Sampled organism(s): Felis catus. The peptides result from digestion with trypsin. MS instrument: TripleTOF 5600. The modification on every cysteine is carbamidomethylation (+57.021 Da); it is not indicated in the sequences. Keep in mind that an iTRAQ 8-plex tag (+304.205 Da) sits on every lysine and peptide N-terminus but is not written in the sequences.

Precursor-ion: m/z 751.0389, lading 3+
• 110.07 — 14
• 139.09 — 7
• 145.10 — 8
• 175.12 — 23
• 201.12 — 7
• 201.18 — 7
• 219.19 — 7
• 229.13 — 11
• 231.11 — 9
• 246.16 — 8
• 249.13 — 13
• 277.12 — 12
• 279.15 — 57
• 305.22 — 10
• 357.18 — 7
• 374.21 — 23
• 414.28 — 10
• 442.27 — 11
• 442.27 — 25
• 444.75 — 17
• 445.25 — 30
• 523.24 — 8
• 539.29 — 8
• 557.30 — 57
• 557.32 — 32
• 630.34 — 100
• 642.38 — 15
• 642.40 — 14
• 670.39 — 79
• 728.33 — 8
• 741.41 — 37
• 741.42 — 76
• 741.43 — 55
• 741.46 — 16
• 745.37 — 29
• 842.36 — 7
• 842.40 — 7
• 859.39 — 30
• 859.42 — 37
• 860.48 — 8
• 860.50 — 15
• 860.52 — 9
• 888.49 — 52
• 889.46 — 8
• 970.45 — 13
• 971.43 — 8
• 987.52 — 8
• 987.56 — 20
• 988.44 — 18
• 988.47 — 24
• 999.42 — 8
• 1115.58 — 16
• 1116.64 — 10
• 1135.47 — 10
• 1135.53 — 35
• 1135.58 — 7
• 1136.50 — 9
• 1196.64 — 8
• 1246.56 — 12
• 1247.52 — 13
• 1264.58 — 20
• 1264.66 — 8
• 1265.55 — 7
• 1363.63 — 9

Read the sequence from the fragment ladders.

In neutral form, the 3+ precursor at m/z 751.0389 has a mass of 2250.095 Da.

The y series is read from the C-terminus and starts from water plus a proton (19.018):
y1 175.12: +156.10 = R
y2 246.16: +71.04 = A
y ion 374.21: +128.05 = a gap that may be Q, or A + G (this step gives no order)
y ion 445.25: +71.04 = A
y ion 630.34: +185.09 = a gap that may be A + N, or G + Q (this step gives no order)
y ion 745.37: +115.03 = D
y ion 859.39: +114.02 = N
y ion 988.44: +129.05 = E
y ion 1135.53: +147.09 = F
y ion 1264.58: +129.05 = E
y ion 1363.63: +99.05 = V
Gap from the last y ion to MH+: 887.47 = a gap that this step does not resolve

We read the b series from the N-terminus, starting from a proton (1.007):
b1 442.27: +441.26 = H with the terminal +304.21
b2 557.30: +115.03 = D
b3 670.39: +113.09 = L/I
b4 741.42: +71.03 = A
b5 888.49: +147.07 = F
b6 987.56: +99.07 = V

Partial sequence: HDLAFVEFEND<185.09>A<128.05>AR. L = Leu or Ile.

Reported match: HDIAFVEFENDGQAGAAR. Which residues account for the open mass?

GQ weighs 185.080, for the gap of 185.09.
GA weighs 128.059, for the gap of 128.05.
The whole peptide comes to 2250.097 Da, against 2250.095 measured.

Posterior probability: 99%
Matched peaks: 175.12 -> y1 | 246.16 -> y2 | 374.21 -> y4 | 445.25 -> y5 | 630.34 -> y7 | 745.37 -> y8 | 859.39 -> y9 | 988.44 -> y10 | 1135.53 -> y11 | 1264.58 -> y12 | 1363.63 -> y13 | 442.27 -> b1 | 557.30 -> b2 | 279.15 -> b2^2 | 670.39 -> b3 | 741.42 -> b4 | 888.49 -> b5 | 444.75 -> b5^2 | 987.56 -> b6 | 229.13 -> y2-NH3 | 357.18 -> y4-NH3 | 728.33 -> y8-NH3 | 842.36 -> y9-NH3 | 970.45 -> y10-H2O | 971.43 -> y10-NH3 | 1246.56 -> y12-H2O | 1247.52 -> y12-NH3 | 539.29 -> b2-H2O | 414.28 -> a1 | 642.38 -> a3 | 249.13 -> int EF-CO | 277.12 -> int EF | 110.07 -> immonium H